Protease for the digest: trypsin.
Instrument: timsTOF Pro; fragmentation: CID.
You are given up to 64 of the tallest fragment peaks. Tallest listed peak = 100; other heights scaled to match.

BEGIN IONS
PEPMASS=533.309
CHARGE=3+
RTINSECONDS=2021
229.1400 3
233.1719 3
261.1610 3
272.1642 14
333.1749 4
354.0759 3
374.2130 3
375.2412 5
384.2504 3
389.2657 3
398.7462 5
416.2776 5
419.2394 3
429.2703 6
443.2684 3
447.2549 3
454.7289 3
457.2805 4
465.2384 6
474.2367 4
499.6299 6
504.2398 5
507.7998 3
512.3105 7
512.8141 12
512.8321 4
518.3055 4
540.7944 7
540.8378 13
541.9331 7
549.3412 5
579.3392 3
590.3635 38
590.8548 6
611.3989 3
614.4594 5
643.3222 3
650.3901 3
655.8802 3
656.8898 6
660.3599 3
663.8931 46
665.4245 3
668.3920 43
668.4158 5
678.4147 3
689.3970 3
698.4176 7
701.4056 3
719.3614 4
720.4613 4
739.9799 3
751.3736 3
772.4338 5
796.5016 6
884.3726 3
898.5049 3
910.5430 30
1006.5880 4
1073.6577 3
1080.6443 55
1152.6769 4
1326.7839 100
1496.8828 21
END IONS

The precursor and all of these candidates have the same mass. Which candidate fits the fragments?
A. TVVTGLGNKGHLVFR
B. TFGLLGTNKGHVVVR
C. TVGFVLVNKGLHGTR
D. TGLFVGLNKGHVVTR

Best fit: D

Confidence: high
Fragment assignments: y_3 (375.2412), y_6 (668.3920), y_7 (796.5016), y_7++ (398.7462), y_8 (910.5430), y_9++ (512.3105), y_10 (1080.6443), y_11++ (590.3635), y_12 (1326.7839), y_12++ (663.8931), y_14 (1496.8828), b_3 (272.1642), b_4 (419.2394), b_5 (518.3055), y_4-NH3 (457.2805), y_4-NH3++ (229.1400), y_6-H2O (650.3901), y_8-NH3++ (447.2549), y_9-NH3 (1006.5880), internal LF (261.1610)